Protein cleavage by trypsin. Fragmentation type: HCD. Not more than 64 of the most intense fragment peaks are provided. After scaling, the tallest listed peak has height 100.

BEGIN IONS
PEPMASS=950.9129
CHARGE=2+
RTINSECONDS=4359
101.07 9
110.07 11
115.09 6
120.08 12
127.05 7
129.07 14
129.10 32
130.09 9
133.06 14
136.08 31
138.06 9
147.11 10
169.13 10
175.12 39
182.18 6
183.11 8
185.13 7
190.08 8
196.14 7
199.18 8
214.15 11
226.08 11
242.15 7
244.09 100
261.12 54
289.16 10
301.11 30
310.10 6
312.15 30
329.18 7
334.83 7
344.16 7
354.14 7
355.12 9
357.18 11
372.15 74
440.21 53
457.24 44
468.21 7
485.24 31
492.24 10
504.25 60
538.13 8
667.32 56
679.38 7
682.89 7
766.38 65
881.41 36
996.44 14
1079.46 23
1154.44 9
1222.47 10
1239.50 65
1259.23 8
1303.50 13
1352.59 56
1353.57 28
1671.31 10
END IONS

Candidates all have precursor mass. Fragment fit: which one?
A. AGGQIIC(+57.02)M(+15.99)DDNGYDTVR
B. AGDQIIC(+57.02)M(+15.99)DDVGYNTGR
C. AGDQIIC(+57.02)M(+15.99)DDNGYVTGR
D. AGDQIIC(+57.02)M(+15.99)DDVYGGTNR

Which one? D, AGDQIIC(+57.02)M(+15.99)DDVYGGTNR. Matched b and y fragment ions: 2 for A, 10 for B, 9 for C and 12 for D.

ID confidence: secure, 99%
Matched peaks: 244.09 b3, 372.15 b4, 1239.50 y11-CH4SO, 766.38 y7, 504.25 y5, 1352.59 y12-CH4SO, 667.32 y6, 457.24 a5, 175.12 y1, 881.41 y8, 485.24 b5, 136.08 immonium Y, 301.11 int(GDQ), 129.07 b2, 996.44 y9, 1303.50 y11, 226.08 b3-H2O, 214.15 int(QI-CO), 357.18 int(DQI), 289.16 y2, 355.12 b4-NH3, 101.07 a2, 538.13 int(C(+57.02)M(+15.99)DD), 468.21 b5-NH3, 242.15 int(QI), 354.14 b4-H2O, 344.16 a4